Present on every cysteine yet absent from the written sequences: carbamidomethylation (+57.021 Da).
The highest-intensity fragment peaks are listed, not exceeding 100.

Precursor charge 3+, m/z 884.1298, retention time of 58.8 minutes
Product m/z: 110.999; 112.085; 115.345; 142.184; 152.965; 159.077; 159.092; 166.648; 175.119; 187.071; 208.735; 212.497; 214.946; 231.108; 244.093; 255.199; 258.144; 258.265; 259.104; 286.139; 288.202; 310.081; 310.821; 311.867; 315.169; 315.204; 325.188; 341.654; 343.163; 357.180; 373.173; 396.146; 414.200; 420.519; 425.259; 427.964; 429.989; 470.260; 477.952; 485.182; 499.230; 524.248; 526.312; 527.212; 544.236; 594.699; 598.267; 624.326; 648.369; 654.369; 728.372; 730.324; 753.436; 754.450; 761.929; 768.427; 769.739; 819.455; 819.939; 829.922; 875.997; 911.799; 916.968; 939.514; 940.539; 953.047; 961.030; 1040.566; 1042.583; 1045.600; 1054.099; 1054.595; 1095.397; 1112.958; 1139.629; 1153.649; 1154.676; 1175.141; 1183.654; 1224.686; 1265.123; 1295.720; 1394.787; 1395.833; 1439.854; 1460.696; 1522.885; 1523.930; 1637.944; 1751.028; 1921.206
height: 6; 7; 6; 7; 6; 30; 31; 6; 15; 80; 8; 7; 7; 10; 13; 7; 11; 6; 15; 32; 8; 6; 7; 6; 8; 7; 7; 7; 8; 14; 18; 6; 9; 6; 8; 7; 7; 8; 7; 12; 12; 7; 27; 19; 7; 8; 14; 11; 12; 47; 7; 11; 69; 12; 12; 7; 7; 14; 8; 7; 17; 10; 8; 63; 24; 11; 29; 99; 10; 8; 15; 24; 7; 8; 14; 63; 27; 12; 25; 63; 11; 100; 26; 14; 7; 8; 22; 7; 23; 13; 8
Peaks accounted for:
- 175.12: y1+ +R
- 288.20: y2+ +I
- 425.26: y3+ +H
- 526.31: y4+ +T
- 654.37: y5+ +Q
- 753.44: y6+ +V
- 939.51: y7+ +W
- 470.26: y7++
- 1040.57: y8+ +T
- 1153.65: y9+ +L
- 1224.69: y10+ +A
- 1295.72: y11+ +A
- 648.37: y11++
- 1394.79: y12+ +V
- 761.93: y13++ +Q
- 819.46: y14++ +D
- 876.00: y15++ +L
- 961.03: y17++ +GL
- 1139.63: y20++ +GNW
- 187.07: b2+ +GE
- 286.14: b3+ +V
- 373.17: b4+ +S
- 544.24: b6+ +GN
- 730.32: b7+ +W
- 527.21: b6-NH3+
- 159.08: a2+
- 258.14: a3+
- 244.09: DQ internal
- 259.10: SGN internal
- 343.16: DQV internal
- 357.18: LDQ internal
- 414.20: DQVA internal
- 159.09: immonium W
Best hit: GEVSGNWGLLDQVAALTWVQTHIR
Chance of being right: 99%
Modified residues: none
Precursor error: +0.5 ppm
Explained intensity: 63%
Backbone bonds with an ion: 20 of 23
Protein match: Thyroglobulin (TG, P01266)
Observed mass: 2649.368 Da
Order not shown by the fragments: G1-E2, G5-N6, G8-L9

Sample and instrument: The sample derives from Homo sapiens. MS/MS fragmentation: HCD.